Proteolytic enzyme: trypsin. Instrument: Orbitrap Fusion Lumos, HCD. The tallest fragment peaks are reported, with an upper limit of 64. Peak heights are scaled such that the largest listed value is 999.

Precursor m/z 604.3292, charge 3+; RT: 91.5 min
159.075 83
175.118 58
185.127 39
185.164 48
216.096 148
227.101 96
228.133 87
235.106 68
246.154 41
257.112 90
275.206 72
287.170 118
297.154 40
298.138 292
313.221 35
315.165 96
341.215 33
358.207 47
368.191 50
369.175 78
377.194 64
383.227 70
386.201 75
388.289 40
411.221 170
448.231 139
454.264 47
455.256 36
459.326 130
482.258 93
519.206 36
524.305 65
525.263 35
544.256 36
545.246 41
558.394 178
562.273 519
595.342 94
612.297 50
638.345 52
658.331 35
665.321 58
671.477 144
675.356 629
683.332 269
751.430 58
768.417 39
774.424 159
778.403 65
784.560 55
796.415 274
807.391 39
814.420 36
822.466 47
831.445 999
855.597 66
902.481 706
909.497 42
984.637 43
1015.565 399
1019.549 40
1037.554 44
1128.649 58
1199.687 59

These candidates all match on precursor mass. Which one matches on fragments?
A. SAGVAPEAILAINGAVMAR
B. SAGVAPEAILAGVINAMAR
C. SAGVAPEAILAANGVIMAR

Answer B: SAGVAPEAILAGVINAMAR.

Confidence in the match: secure, 99%
What each peak is: y8 831.45, y9 902.48, y6 675.36, y5 562.27, y10 1015.57, internal-APE 298.14, b9 796.42, b8 683.33, internal-PEAI 411.22, y7 774.42, b3 216.10, y4 448.23, a4 287.17, internal-PE 227.10, b4 315.17, internal-PEAILA 595.34, internal-IN 228.13, b2 159.08, internal-APEA 369.18, b5 386.20, internal-PEAIL 524.31, b9-18 778.40, y3 377.19, y12 1199.69, b8-18 665.32, y11 1128.65, y1 175.12, b5-18 368.19, b7 612.30, a5 358.21, b12 1037.55, b10 909.50, y2 246.15, y5-17 545.25, b4-18 297.15, b12-18 1019.55, internal-AI 185.13, a9 768.42, y8-17 814.42, y6-17 658.33, internal-LAGV 341.22